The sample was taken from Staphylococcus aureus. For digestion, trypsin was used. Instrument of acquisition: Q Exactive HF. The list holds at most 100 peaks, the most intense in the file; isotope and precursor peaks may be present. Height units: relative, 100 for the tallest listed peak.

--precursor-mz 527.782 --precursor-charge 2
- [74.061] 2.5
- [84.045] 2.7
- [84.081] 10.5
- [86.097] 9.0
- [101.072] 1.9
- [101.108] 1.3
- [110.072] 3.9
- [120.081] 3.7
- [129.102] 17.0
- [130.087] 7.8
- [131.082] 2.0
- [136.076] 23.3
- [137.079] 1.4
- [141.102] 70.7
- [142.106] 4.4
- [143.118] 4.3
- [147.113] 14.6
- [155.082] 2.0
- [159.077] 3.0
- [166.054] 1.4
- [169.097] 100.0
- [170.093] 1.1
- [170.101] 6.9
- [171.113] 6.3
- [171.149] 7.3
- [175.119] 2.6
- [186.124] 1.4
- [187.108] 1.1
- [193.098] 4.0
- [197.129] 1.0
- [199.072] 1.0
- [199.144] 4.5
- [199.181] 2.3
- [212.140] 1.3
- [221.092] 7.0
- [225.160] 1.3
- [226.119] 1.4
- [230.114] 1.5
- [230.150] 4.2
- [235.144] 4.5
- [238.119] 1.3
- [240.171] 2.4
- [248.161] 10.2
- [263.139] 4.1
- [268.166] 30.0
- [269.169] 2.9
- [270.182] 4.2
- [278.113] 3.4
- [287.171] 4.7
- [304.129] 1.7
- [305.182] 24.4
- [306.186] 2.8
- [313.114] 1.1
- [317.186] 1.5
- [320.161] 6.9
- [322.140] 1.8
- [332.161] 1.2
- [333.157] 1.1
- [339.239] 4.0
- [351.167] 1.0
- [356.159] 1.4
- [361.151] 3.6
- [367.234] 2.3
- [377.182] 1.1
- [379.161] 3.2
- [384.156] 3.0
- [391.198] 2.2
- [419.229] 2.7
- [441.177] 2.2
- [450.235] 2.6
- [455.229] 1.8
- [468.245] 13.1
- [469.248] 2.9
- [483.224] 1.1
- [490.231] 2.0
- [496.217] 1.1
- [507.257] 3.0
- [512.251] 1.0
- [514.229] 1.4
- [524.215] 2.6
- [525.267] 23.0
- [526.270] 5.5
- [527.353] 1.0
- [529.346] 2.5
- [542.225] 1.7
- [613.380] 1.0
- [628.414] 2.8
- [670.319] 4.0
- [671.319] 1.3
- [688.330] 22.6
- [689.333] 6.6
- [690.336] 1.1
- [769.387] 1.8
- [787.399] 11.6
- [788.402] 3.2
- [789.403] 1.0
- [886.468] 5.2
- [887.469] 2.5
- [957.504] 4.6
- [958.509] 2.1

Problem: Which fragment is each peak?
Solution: {"147.113": "y1 +K", "248.161": "y2 +T", "305.182": "y3 +G", "468.245": "y4 +Y", "525.267": "y5 +G", "263.139": "y5^2", "688.330": "y6 +Y", "787.399": "y7 +V", "886.468": "y8 +V", "957.504": "y9 +A", "169.097": "b2 +PA", "268.166": "b3 +V", "367.234": "b4 +V", "129.102": "y1-18", "130.087": "y1-17", "230.150": "y2-18", "287.171": "y3-18", "450.235": "y4-18", "507.257": "y5-18", "670.319": "y6-18", "769.387": "y7-18", "141.102": "a2", "240.171": "a3", "339.239": "a4", "131.082": "int GT-28", "143.118": "int AV-28", "159.077": "int GT", "171.113": "int AV", "171.149": "int VV-28", "193.098": "int YG-28", "199.144": "int VV", "221.092": "int YG", "270.182": "int AVV", "278.113": "int GYG", "304.129": "int YGT-18", "320.161": "int VYG", "322.140": "int YGT", "379.161": "int GYGT", "384.156": "int YGY", "419.229": "int VVYG", "441.177": "int YGYG", "483.224": "int VYGY", "74.061": "immonium T", "84.081": "immonium K-17", "101.108": "immonium K", "136.076": "immonium Y", "137.079": "immonium Y 13C", "142.106": "a2 13C", "170.101": "b2 13C", "269.169": "b3 13C", "306.186": "y3 13C", "469.248": "y4 13C", "526.270": "y5 13C", "671.319": "y6-18 13C", "689.333": "y6 13C", "690.336": "y6 13C2", "788.402": "y7 13C", "789.403": "y7 13C2", "887.469": "y8 13C", "958.509": "y9 13C"}

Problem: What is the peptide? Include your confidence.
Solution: PAVVYGYGTK (confidence 99%)